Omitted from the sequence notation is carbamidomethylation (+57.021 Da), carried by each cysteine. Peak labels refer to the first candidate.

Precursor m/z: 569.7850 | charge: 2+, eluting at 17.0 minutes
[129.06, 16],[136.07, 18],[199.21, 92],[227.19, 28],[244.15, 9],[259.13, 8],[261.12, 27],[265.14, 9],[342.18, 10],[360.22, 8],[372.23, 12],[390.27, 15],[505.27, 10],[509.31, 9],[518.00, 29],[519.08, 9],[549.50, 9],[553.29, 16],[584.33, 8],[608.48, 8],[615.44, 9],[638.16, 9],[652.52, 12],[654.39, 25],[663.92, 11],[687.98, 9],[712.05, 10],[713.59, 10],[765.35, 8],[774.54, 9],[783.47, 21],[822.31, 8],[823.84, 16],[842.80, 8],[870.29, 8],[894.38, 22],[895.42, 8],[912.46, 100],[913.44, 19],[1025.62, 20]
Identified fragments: y2 at 261.12, y3 at 390.27, y4 at 553.29, y5 at 654.39, y6 at 783.47, y7 at 912.46, y8 at 1025.62, b2 at 227.19, y2-NH3 at 244.15, y3-H2O at 372.23, a2 at 199.21, immonium Y at 136.07, y7 M+1 at 913.44
Peptide matches:
#1 IIEETYENK (99%)
Chemical formula: C50H79N11O19
Calculated mass: 1137.5554 Da
Matched intensity: 59%
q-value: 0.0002
Protein match: 2,3,4,5-tetrahydropyridine-2,6-dicarboxylate N-succinyltransferase (dapD, P57323)
Residues: 7-15
Stretches of unproven order: N8-K9

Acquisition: Material from Buchnera aphidicola str. APS (Acyrthosiphon pisum) was analysed. Buchnera cells isolated from pea aphids, lysed (lysozyme, EDTA, Triton, DNase), pH 10, 5000g spins, 30,000g pellet in TET buffer; SDS-PAGE bands excised; C18 nanoLC-MS/MS on Orbitrap Fusion, HCD; SEQUEST/Proteome Discoverer. The protein sample was treated with trypsin for digestion. Instrument used: Orbitrap Fusion. Fragment tolerance: 0.5 m/z.